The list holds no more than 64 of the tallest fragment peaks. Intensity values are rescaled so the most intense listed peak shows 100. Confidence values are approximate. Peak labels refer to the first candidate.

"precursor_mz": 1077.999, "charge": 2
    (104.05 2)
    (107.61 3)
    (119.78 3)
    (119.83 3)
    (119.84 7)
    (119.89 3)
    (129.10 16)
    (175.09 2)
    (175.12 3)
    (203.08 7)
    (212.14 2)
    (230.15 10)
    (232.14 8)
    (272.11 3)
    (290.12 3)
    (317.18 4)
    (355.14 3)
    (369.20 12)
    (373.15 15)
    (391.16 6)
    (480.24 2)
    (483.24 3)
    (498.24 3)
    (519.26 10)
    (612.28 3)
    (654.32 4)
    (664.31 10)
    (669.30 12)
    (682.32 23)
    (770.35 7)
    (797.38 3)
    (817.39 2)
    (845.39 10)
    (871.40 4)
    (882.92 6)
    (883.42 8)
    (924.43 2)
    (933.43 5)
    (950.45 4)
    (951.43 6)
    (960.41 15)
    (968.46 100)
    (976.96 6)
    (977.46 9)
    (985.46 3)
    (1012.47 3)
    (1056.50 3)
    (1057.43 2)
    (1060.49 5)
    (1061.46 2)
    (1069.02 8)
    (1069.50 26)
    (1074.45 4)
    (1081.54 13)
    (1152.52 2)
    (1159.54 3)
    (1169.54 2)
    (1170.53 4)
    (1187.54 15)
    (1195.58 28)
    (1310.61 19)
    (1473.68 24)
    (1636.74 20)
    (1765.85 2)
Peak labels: 104.05 is imm(M) | 175.09 is a2 | 175.12 is y1 | 203.08 is b2 | 212.14 is internal TK-H2O | 230.15 is internal TK | 232.14 is y2 | 272.11 is b3-H2O | 290.12 is b3 | 317.18 is internal STK | 369.20 is y3 | 373.15 is b4-H2O | 391.16 is b4 | 480.24 is internal STKY | 498.24 is y4 | 519.26 is b5 | 612.28 is y5 | 664.31 is b6-H2O | 669.30 is y6 | 682.32 is b6 | 770.35 is y7 | 817.39 is a7 | 845.39 is b7 | 871.40 is y8 | 882.92 is y15^2+ | 883.42 is y15^2+ iso1 | 924.43 is y16-H2O^2+ | 933.43 is y16^2+ | 950.45 is y9-H2O | 951.43 is y9-NH3 | 960.41 is b8 | 968.46 is y9 | 976.96 is y17^2+ | 977.46 is y17^2+ iso1 | 1012.47 is y18^2+ | 1057.43 is b9-NH3 | 1074.45 is b9 | 1081.54 is y10 | 1159.54 is a10 | 1169.54 is b10-H2O | 1187.54 is b10 | 1195.58 is y11 | 1310.61 is y12 | 1473.68 is y13 | 1636.74 is y14
Top candidate: MASTKYYDNLPTTGNEHGR
Match probability: 0.99
PTMs: none; Elemental formula: C91H139N27O32S; Monoisotopic mass: 2153.9800 Da; Matched intensity: 81%; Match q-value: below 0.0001

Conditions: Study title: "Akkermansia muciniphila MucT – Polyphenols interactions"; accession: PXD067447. Sample organism: Akkermansia muciniphila ATCC BAA-835. The enzyme used for digestion was trypsin. Peptides were fragmented with HCD and the spectra were recorded on Orbitrap Exploris 480.